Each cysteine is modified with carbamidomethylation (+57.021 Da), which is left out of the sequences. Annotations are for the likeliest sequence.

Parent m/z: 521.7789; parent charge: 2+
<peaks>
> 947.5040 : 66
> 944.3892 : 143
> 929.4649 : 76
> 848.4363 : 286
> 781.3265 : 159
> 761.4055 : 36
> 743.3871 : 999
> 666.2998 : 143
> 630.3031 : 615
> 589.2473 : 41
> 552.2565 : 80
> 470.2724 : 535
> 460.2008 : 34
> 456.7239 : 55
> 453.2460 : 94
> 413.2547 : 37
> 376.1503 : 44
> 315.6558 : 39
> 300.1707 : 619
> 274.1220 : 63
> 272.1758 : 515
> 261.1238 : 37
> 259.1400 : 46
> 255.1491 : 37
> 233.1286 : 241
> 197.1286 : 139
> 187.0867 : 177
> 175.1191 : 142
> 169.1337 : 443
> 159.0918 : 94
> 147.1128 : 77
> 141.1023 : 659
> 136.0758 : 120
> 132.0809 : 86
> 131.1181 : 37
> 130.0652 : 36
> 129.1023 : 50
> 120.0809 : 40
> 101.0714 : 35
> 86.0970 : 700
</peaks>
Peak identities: y1 +R (175.1191) | y4 +PPT (470.2724) | y5 +C (630.3031) | y5^2+ (315.6558) | y6 +I (743.3871) | y7 +W (929.4649) | b2 +LW (300.1707) | b3 +I (413.2547) | y2-NH3 (259.1400) | y4-NH3 (453.2460) | y7-NH3^2+ (456.7239) | a2 (272.1758) | internal-IC (274.1220) | internal-WIC (460.2008) | L/I immonium (86.0970) | W immonium (159.0918)
Suggested sequence: LWICPPTR
Match probability: 99%
PTMs: only the fixed ones
Error: +0.3 ppm
Matched intensity: 59%
Species: Synechocystis sp.
Observed mass: 1041.543 Da

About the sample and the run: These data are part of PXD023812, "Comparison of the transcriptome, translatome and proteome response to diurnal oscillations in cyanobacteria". Sample source (organism): Synechocystis sp. PCC 6803 substr. GT-I. Sample conditions: strain: PCC 6803 substrain GT-I; material: cells; medium: BG-11; setting: turbidostat photobioreactor, artificial day-night light regime, 7% CO2. Peptides were generated by digestion with trypsin. Fragmentation was carried out by HCD, with Q Exactive HF as the instrument.